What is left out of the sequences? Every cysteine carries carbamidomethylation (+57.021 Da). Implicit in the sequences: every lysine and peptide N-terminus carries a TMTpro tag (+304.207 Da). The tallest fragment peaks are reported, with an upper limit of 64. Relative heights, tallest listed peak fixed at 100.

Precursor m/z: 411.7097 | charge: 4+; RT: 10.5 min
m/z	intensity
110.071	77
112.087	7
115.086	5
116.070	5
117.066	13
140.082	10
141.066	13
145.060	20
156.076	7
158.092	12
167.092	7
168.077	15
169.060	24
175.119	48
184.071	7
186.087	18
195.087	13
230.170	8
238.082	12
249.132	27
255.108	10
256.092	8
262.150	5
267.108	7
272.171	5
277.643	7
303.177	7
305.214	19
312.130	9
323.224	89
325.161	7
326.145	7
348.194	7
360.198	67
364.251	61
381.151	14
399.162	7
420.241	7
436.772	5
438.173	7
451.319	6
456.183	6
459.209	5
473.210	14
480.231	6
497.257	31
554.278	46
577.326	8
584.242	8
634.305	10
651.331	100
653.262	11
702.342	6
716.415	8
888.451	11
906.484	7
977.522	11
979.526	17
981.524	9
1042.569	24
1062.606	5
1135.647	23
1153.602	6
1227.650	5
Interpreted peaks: [(175.119, "y1"), (303.177, "y2"), (360.198, "y3"), (497.257, "y4"), (249.132, "y4++"), (554.278, "y5"), (277.643, "y5++"), (651.331, "y6"), (577.326, "b3"), (158.092, "y1-NH3"), (480.231, "y4-NH3"), (634.305, "y6-NH3"), (888.451, "b7-H2O"), (117.066, "int. GS-CO"), (145.060, "int. GS"), (167.092, "int. GH-CO"), (186.087, "int. GQ"), (195.087, "int. GH"), (110.071, "immonium H"), (112.087, "immonium R-NH3"), (305.214, "intact tag")]
First choice: QGSGSGQSPGHGQR
Assignment confidence: 0.99
Precursor error: +0.0 ppm
Backbone bonds with an ion: 7 of 13
Measured neutral mass: 1642.810 Da
Order not shown by the fragments: Q1-S3, G4-S8

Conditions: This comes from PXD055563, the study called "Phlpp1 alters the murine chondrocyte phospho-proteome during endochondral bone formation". This sample is of Mus musculus origin. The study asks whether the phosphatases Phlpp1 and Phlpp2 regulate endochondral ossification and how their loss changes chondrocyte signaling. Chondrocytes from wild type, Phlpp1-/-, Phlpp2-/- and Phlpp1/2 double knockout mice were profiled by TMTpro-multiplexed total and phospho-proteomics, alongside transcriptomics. The sample: material: chondrocytes; extract: total protein (unenriched); fraction: 02. The peptides come from proteins digested with trypsin. Acquisition instrument: Orbitrap Fusion Lumos.